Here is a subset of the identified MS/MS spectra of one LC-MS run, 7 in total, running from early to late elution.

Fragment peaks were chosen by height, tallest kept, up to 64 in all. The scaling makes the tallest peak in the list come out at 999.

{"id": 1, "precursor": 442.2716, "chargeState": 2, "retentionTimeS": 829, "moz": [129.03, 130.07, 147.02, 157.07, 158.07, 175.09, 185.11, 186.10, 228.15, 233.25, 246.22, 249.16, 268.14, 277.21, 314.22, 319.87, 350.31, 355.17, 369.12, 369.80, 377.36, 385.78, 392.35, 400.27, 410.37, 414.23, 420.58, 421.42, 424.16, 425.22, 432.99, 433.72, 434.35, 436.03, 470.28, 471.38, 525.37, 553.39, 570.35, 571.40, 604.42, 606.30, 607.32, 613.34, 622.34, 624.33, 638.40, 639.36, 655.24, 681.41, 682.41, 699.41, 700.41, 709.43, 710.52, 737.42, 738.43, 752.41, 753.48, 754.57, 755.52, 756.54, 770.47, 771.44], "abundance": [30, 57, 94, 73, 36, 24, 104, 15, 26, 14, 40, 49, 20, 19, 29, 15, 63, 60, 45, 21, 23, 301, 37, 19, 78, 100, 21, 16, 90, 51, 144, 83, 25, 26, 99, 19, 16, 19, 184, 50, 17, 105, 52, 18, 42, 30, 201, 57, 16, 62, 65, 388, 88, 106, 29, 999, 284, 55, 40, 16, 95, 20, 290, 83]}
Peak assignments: y(1) = 147.02, y(2) = 246.22, y(4) = 414.23, y(5) = 570.35, y(6) = 699.41, y(6)++ = 350.31, y(7) = 770.47, y(7)++ = 385.78, b(2) = 185.11, b(3) = 314.22, b(4) = 470.28, b(6) = 638.40, b(7) = 737.42, y(1)-H2O = 129.03, y(1)-NH3 = 130.07, y(2)-H2O = 228.15, y(6)-H2O = 681.41, y(6)-NH3 = 682.41, y(7)-H2O = 752.41, a(2) = 157.07, a(7) = 709.43, b(4) isotope = 471.38, y(5) isotope = 571.40, b(6) isotope = 639.36, y(6) isotope = 700.41, b(7) isotope = 738.43, y(7) isotope = 771.44
Suggested sequence: IAERPAVK
Assignment confidence: probable, 85%
PTMs: none | Theoretical neutral mass: 882.5287 Da | Error: -0.1 ppm | Precursor neutral mass: 882.529 Da

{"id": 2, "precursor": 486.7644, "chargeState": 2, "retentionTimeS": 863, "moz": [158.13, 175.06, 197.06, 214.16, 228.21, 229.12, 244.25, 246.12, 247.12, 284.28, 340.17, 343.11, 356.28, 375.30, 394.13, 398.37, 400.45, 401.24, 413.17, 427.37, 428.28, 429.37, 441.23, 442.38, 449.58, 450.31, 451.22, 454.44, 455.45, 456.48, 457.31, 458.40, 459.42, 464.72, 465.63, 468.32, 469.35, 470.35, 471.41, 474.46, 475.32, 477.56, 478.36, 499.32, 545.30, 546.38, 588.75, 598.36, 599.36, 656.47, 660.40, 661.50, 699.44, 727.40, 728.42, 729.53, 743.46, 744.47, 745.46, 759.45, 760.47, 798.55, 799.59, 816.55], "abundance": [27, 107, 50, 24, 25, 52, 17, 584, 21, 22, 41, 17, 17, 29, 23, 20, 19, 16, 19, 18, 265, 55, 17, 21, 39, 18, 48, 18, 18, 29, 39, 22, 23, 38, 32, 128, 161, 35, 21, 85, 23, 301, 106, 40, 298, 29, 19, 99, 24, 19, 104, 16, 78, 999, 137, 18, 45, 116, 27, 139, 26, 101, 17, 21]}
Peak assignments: y(1) = 175.06, y(2) = 246.12, y(3) = 375.30, y(4) = 474.46, y(5) = 545.30, y(6) = 660.40, y(7) = 759.45, b(2) = 214.16, b(4) = 428.28, b(5) = 499.32, b(6) = 598.36, b(7) = 727.40, b(8) = 798.55, y(1)-NH3 = 158.13, y(2)-H2O = 228.21, y(4)-NH3 = 457.31, b(2)-NH3 = 197.06, a(7) = 699.44, prec-H2O++ = 477.56, b(4) isotope = 429.37, y(4) isotope = 475.32, y(5) isotope = 546.38, b(6) isotope = 599.36, y(6) isotope = 661.50, b(7) isotope = 728.42, y(7) isotope = 760.47, b(8) isotope = 799.59
Suggested sequence: GRVDAVEAR
Assignment confidence: probable, 95%
PTMs: none | Theoretical neutral mass: 971.5148 Da | Error: -0.6 ppm | Precursor neutral mass: 971.514 Da

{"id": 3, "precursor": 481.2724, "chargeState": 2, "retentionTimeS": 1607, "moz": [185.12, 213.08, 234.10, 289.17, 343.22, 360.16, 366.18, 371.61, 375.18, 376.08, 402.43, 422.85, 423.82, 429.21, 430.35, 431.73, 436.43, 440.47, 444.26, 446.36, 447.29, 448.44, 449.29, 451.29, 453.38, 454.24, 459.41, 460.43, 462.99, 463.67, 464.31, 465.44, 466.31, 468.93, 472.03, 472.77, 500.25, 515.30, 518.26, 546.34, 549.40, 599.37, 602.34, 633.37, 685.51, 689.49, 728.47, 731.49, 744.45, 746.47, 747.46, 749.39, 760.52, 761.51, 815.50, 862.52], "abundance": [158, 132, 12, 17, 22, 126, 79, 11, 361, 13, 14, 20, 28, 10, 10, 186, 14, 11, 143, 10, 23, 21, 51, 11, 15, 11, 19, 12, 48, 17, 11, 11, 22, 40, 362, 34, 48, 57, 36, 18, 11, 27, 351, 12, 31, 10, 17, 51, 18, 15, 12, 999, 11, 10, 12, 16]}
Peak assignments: y(4) = 444.26, y(5) = 515.30, y(6) = 602.34, y(7) = 749.39, y(7)++ = 375.18, y(8)++ = 431.73, b(2) = 213.08, b(3) = 360.16, b(4) = 447.29, b(5) = 518.26, y(7)-H2O = 731.49, y(7)-H2O++ = 366.18, y(8)-H2O++ = 422.85, b(5)-H2O = 500.25, a(2) = 185.12, prec-H2O++ = 472.03
Suggested sequence: VIM[Oxidation]SAPLSK
Assignment confidence: secure, 99%
PTMs: oxidation on M3 | Theoretical neutral mass: 960.5314 Da | Error: -1.2 ppm | Precursor neutral mass: 960.530 Da

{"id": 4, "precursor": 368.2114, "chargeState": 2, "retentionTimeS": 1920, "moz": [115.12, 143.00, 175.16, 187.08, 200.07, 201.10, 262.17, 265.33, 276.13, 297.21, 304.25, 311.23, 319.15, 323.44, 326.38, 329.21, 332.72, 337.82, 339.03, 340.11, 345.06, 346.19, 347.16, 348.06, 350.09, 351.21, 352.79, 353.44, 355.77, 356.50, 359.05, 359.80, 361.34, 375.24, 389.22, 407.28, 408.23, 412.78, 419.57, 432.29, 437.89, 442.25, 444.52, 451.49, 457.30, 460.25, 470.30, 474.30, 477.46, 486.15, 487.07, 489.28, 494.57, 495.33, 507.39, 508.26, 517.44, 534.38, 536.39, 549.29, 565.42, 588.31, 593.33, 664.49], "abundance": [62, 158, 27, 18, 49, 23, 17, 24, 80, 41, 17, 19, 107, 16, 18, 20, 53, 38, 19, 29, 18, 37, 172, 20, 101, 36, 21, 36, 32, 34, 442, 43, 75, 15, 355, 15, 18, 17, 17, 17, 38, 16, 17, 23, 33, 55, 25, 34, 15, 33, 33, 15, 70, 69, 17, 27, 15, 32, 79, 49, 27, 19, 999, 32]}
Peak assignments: y(1) = 175.16, y(2) = 276.13, y(3) = 389.22, y(4) = 536.39, y(5) = 593.33, y(6)++ = 332.72, b(2) = 143.00, b(3) = 200.07, b(4) = 347.16, b(5) = 460.25, a(2) = 115.12, a(4) = 319.15, prec-H2O++ = 359.05
Suggested sequence: AAGFLTR
Assignment confidence: probable, 90%
PTMs: none | Theoretical neutral mass: 734.4075 Da | Error: +1.0 ppm | Precursor neutral mass: 734.408 Da

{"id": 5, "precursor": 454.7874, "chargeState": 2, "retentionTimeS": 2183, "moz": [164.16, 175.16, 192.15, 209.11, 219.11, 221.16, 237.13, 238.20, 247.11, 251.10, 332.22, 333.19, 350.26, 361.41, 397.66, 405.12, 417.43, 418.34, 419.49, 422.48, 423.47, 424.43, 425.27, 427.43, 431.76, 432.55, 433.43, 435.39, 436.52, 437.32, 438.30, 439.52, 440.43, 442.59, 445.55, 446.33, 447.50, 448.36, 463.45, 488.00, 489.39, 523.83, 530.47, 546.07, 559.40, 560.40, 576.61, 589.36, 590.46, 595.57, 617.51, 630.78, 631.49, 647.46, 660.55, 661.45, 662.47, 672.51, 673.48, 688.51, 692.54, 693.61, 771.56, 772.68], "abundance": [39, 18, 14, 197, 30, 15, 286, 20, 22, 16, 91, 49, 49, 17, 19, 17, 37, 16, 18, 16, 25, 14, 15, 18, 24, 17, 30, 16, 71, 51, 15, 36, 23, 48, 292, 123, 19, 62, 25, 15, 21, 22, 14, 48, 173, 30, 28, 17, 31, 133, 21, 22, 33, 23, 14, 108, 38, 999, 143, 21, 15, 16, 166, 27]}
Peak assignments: y(5) = 559.40, y(6) = 672.51, y(7) = 771.56, b(2) = 237.13, b(3) = 350.26, b(4) = 463.45, b(6) = 647.46, b(2)-H2O = 219.11, b(3)-H2O = 332.22, a(2) = 209.11, y(5) isotope = 560.40, y(6) isotope = 673.48, y(7) isotope = 772.68
Suggested sequence: HVLIIASR
Assignment confidence: secure, 99%
PTMs: none | Theoretical neutral mass: 907.5603 Da | Error: -0.1 ppm | Precursor neutral mass: 907.560 Da

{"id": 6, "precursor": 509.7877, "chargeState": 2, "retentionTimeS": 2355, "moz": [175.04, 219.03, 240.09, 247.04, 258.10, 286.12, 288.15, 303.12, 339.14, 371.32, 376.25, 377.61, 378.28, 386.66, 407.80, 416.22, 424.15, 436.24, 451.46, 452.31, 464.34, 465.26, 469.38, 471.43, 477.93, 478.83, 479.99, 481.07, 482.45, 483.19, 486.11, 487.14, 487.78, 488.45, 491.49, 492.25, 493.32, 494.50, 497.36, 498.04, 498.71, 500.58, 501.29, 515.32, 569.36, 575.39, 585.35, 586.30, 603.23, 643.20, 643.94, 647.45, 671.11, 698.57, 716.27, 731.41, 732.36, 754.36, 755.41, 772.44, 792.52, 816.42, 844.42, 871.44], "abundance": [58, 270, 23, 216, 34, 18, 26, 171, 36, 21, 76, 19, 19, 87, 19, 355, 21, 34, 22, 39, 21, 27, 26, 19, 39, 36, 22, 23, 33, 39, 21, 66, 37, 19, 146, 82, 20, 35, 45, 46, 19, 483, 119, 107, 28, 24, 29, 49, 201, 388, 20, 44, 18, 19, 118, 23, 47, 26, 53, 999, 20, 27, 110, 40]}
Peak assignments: y(1) = 175.04, y(2) = 303.12, y(3) = 416.22, y(4) = 515.32, y(4)++ = 258.10, y(5) = 643.20, y(6) = 772.44, y(6)++ = 386.66, y(7) = 871.44, y(7)++ = 436.24, b(2) = 247.04, b(3) = 376.25, b(5) = 603.23, b(6) = 716.27, b(7) = 844.42, y(6)-H2O = 754.36, y(6)-NH3 = 755.41, b(4)-H2O = 486.11, b(4)-NH3 = 487.14, b(5)-NH3 = 586.30, a(2) = 219.03, a(7) = 816.42, prec-H2O++ = 500.58
Suggested sequence: FVEQVIQR
Assignment confidence: probable, 95%
PTMs: none | Theoretical neutral mass: 1017.5607 Da | Error: +0.1 ppm | Precursor neutral mass: 1017.561 Da

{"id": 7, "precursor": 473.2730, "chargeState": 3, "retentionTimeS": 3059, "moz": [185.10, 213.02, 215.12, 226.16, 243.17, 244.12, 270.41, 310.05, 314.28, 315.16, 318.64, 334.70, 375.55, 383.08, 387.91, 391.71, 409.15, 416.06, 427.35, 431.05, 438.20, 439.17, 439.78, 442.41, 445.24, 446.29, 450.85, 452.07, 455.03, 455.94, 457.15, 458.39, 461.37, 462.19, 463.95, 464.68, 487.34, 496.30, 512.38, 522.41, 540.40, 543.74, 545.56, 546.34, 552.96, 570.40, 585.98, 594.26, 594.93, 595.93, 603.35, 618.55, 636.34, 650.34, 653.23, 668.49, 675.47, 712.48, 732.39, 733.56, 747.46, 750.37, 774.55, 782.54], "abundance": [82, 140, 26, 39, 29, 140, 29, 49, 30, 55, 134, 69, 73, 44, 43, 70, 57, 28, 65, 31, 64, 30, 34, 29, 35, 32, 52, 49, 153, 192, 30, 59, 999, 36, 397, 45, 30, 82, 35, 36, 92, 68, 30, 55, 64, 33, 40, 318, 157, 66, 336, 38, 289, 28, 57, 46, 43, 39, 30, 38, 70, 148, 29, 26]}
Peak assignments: y(3) = 438.20, y(5) = 636.34, y(5)++ = 318.64, y(6) = 750.37, y(8)++ = 496.30, y(10)++ = 603.35, b(2) = 213.02, b(3) = 314.28, b(4) = 427.35, b(5) = 540.40, b(6) = 668.49, b(7) = 782.54, b(5)-H2O = 522.41, a(2) = 185.10
Suggested sequence: IVTIIQNPTQYK
Assignment confidence: secure, 99%
PTMs: none | Theoretical neutral mass: 1416.7977 Da | Error: -0.3 ppm | Precursor neutral mass: 1416.797 Da

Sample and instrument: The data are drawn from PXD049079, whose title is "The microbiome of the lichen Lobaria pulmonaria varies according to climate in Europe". Conditions of this sample: organism: Lobaria pulmonaria; material: lichen thallus; extract: SDS-PAGE gel band tryptic digest. Digestion was done with trypsin. Setup: LTQ Orbitrap Elite, CID. Expect fragment mass errors of up to 0.5 m/z.